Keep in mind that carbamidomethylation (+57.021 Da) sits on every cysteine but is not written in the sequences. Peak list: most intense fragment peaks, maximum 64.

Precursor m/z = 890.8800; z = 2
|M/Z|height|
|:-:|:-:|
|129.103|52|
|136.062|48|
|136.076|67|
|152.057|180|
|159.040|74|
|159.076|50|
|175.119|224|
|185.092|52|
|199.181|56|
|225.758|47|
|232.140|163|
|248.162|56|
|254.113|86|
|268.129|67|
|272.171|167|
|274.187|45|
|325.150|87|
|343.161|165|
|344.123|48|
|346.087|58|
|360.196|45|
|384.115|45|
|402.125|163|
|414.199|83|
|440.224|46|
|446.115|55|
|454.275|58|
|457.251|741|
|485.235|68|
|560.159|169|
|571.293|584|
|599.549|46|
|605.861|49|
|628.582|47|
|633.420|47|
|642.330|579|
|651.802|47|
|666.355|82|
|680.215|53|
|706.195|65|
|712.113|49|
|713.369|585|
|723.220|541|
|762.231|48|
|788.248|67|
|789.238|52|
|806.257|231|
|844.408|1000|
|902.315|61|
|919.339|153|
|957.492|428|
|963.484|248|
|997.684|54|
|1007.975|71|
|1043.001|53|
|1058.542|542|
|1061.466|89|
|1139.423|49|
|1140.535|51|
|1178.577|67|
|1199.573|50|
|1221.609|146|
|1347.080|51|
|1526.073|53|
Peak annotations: y1 +R (175.12) | y2 +G (232.14) | y3 +Q (360.20) | y4 +P (457.25) | y5 +N (571.29) | y6 +A (642.33) | y7 +A (713.37) | y8 +M (844.41) | y9 +I (957.49) | y10 +T (1058.54) | y11 +Y (1221.61) | b1 +[+43.0058]-D (159.04) | b4 +DDG (446.12) | b5 +N (560.16) | b6 +Y (723.22) | b10 (1139.42) | y4-NH3 (440.22) | y8-NH3++ (414.20) | b6-NH3 (706.20) | b7-H2O (806.26) | b8-H2O (919.34) | int(DDGN) (402.13) | immonium Y (136.08)
ID: [+43.0058]-DDDGNYTIMAANPQGR, probability 0.99
Monoisotopic mass: 1779.7482 Da
Error: -1.6 ppm
Intensity explained: 70%
Cleavages seen: 13 of 15
Neutral mass: 1779.745 Da

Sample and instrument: Organism of origin: Homo sapiens. Tissue lysis, tryptic digestion, phosphopeptide enrichment, LC-MS/MS on a Q Exactive. The sample: method: Q Exactive. How were the ions fragmented? By HCD.